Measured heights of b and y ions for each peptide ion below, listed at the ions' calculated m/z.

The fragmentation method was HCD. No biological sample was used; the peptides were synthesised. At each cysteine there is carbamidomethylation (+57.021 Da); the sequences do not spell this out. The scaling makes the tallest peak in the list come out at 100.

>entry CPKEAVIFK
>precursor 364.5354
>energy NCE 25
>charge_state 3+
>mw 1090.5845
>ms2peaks
- 147.113[72] <y1>
- 147.594[1] <y2^2>
- 193.596[1] <b3^2>
- 204.136[15] <y3^2>
- 253.670[6] <y4^2>
- 258.091[3] <b2>
- 258.118[5] <b4^2>
- 289.189[1] <y5^2>
- 293.636[15] <b5^2>
- 294.181[100] <y2>
- 343.171[3] <b6^2>
- 386.186[7] <b3>
- 407.265[88] <y3>
- 417.758[3] <y7^2>
- 466.284[19] <y8^2>
- 506.334[19] <y4>
- 515.228[15] <b4>
- 577.371[10] <y5>
- 586.265[69] <b5>
- 685.334[33] <b6>
- 706.413[6] <y6>
- 798.418[3] <b7>
- 834.508[3] <y7>

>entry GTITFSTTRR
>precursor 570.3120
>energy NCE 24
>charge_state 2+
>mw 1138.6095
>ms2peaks
- 159.076[9] <b2>
- 175.119[96] <y1>
- 272.160[9] <b3>
- 373.208[39] <b4>
- 384.212[9] <y6^2>
- 434.735[45] <y7^2>
- 491.277[15] <y8^2>
- 620.347[33] <y5>
- 767.416[14] <y6>
- 868.464[26] <y7>
- 965.505[100] <b9>

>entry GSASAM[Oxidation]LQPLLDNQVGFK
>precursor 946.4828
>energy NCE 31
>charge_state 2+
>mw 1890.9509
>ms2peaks
- 147.113[7] <y1>
- 294.181[4] <y2>
- 351.203[19] <y3>
- 450.271[8] <y4>
- 565.814[2] <y10^2>
- 578.330[5] <y5>
- 692.373[13] <y6>
- 762.345[7] <b8>
- 807.400[18] <y7>
- 920.484[11] <y8>
- 972.482[2] <b10>
- 1033.568[5] <y9>
- 1130.620[100] <y10>

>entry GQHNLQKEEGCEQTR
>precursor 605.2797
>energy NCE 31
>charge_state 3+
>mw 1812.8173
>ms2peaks
- 186.087[29] <b2>
- 323.146[31] <b3>
- 404.225[30] <y3>
- 437.189[32] <b4>
- 468.238[32] <b8^2>
- 532.760[49] <b9^2>
- 533.268[38] <y4>
- 550.273[20] <b5>
- 568.754[31] <y9^2>
- 678.332[45] <b6>
- 689.325[35] <y11^2>
- 693.298[19] <y5>
- 746.346[83] <y12^2>
- 750.320[77] <y6>
- 814.876[100] <y13^2>
- 879.362[60] <y7>
- 1008.405[40] <y8>
- 1136.500[26] <y9>

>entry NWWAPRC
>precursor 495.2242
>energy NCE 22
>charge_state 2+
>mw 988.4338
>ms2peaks
- 179.048[1] <y1>
- 301.130[33] <b2>
- 335.150[1] <y2>
- 345.163[2] <y5^2>
- 432.202[21] <y3>
- 438.203[6] <y6^2>
- 487.209[20] <b3>
- 503.239[41] <y4>
- 558.246[4] <b4>
- 689.319[100] <y5>

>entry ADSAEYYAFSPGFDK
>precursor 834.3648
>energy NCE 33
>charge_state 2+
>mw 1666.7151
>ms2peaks
- 147.113[4] <y1>
- 187.071[12] <b2>
- 262.140[11] <y2>
- 274.103[19] <b3>
- 345.140[5] <b4>
- 409.208[8] <y3>
- 466.230[9] <y4>
- 474.183[8] <b5>
- 563.282[100] <y5>
- 637.246[4] <b6>
- 650.314[36] <y6>
- 797.383[17] <y7>
- 800.310[1] <b7>
- 868.420[23] <y8>
- 871.347[1] <b8>
- 1031.483[22] <y9>
- 1194.547[13] <y10>
- 1323.589[5] <y11>
- 1394.626[1] <y12>
- 1481.658[1] <y13>